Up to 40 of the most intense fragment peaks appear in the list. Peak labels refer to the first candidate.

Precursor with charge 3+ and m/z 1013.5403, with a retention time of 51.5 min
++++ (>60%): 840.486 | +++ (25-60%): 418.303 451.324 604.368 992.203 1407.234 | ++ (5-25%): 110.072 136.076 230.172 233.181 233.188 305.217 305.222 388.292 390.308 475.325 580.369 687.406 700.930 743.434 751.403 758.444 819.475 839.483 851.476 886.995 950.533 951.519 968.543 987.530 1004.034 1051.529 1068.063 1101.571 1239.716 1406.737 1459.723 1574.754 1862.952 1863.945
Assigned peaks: 451.32 (y1 +K[TMTpro]), 580.37 (y2 +E), 743.43 (y3 +Y), 840.49 (y4 +P), 968.54 (y5 +Q), 700.93 (y6++ +K[TMTpro]), 758.44 (y7++ +D), 851.48 (y9++ +AD), 887.00 (y10++ +A), 418.30 (b1 +[TMTpro]-L), 475.33 (b2 +G), 604.37 (b3 +E), 751.40 (b4 +M[Oxidation]), 1051.53 (b6 +WN), 950.53 (y5-H2O), 951.52 (y5-NH3), 687.41 (b4-CH4SO), 987.53 (b6-CH4SO), 1101.57 (b7-CH4SO), 1459.72 (b11-CH4SO), 1574.75 (b12-CH4SO), 390.31 (a1), 992.20 (precursor-CH4SO+++), 136.08 (Imm-Y), 305.22 (tag ion)
Peptide: [TMTpro]-LGEM[Oxidation]WNNTAADDK[TMTpro]QPYEK[TMTpro] [confident]
Matched intensity: 71% | Cleavages seen: 14 of 17 | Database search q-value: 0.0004 | Protein match: High mobility group protein B1 (Hmgb1, P63158) | Location: 129-146 | Taxon: Mus musculus | Measured neutral mass: 3037.599 Da

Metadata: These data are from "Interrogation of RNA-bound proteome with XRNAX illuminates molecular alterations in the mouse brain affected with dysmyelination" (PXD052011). Species of origin: Mus musculus. Sample conditions: material: whole brain. Peptides were generated by digestion with trypsin. Fragmentation was carried out by HCD, with Q Exactive HF-X as the instrument.